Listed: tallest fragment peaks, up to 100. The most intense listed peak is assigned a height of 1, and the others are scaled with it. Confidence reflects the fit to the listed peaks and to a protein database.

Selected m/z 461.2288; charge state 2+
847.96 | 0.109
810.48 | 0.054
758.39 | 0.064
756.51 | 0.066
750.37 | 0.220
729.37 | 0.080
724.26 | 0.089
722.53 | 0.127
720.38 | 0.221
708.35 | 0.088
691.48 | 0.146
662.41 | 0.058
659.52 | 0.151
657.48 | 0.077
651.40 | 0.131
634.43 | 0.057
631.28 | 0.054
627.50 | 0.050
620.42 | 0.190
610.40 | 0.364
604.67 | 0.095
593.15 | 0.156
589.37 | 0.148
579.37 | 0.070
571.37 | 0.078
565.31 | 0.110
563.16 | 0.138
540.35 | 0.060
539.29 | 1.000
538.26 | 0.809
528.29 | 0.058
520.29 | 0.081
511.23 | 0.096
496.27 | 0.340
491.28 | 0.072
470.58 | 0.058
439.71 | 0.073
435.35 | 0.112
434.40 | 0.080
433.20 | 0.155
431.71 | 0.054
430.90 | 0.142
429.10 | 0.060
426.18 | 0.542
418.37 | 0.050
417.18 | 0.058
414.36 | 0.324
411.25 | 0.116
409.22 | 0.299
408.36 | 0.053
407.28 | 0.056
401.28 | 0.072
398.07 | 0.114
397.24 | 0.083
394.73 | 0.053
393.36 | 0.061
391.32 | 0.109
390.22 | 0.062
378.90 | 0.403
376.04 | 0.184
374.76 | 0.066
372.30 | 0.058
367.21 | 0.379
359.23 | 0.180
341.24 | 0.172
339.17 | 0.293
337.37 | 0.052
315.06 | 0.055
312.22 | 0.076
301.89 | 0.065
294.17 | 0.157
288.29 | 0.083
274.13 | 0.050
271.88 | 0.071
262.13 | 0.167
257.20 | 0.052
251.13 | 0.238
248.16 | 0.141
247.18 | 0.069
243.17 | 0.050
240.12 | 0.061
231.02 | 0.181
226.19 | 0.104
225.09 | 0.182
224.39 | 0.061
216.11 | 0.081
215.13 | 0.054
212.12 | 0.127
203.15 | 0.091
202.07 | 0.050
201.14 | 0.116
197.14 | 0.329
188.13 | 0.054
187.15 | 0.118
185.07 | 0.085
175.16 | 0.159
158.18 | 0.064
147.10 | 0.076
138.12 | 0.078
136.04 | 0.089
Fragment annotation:
mz,ion
175.16,y1 +R
288.29,y2 +L
435.35,y3 +F
620.42,y5 +GQ
691.48,y6 +A
231.02,b2 +DD
359.23,b4 +AG
634.43,b6 +QF
158.18,y1-NH3
341.24,b4-H2O
729.37,b7-H2O
203.15,a2
274.13,a3
Hits:
#1 DDAGQFLR (prob. 0.90)
PTMs: none
Precursor mass error: +8.5 ppm
Cleavages seen: 6 of 7
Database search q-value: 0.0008
Order taken from the database: none

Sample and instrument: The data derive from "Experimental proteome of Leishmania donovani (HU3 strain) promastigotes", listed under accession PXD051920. The analysed material came from Leishmania donovani. For digestion, trypsin was used. Mass spectrometer: LTQ Orbitrap Velos. Fragment tolerance: 0.5 m/z.